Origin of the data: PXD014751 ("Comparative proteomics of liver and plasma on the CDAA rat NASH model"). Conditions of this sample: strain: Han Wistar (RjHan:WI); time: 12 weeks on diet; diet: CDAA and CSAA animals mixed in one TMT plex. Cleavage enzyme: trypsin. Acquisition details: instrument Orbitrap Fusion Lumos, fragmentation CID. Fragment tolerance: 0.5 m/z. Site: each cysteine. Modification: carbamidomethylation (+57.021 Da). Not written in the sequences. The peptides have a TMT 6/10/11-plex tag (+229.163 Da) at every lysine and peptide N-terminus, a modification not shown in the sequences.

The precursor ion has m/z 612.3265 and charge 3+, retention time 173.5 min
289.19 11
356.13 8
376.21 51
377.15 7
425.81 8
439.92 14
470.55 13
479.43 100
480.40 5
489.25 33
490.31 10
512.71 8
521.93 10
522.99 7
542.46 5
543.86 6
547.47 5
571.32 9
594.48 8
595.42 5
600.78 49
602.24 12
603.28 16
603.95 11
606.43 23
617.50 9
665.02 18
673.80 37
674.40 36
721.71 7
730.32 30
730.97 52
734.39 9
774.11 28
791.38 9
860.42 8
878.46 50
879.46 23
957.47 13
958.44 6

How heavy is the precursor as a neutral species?
First m/z − 1.00728, then × 3: 1833.958 Da.

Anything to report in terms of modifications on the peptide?
No reportable modification.

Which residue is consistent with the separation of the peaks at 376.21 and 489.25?
Spacing 113.04 -> leucine or isoleucine (L/I), residue mass 113.08.

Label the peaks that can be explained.
289.19: y2
376.21: y3
377.15: y3 iso1
439.92: b6²⁺
479.43: y8²⁺
489.25: y4
490.31: y4 iso1
542.46: y10-H2O²⁺
543.86: b8-H2O²⁺
571.32: b3
602.24: y5
606.43: p-H2O³⁺
617.50: b9²⁺
665.02: b10-H2O²⁺
673.80: b10²⁺
730.32: b11²⁺
734.39: b4
774.11: b12²⁺
791.38: b5
878.46: b6
879.46: b6 iso1
957.47: y8
958.44: y8 iso1

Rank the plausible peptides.
IVEYGSPEELLSNR
Assignment confidence: confident, 99%
Competing matches: n/a

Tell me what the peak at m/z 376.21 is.
m/z 376.21 is labelled y3, which refers to the last 3 residues (SNR), charge 1+.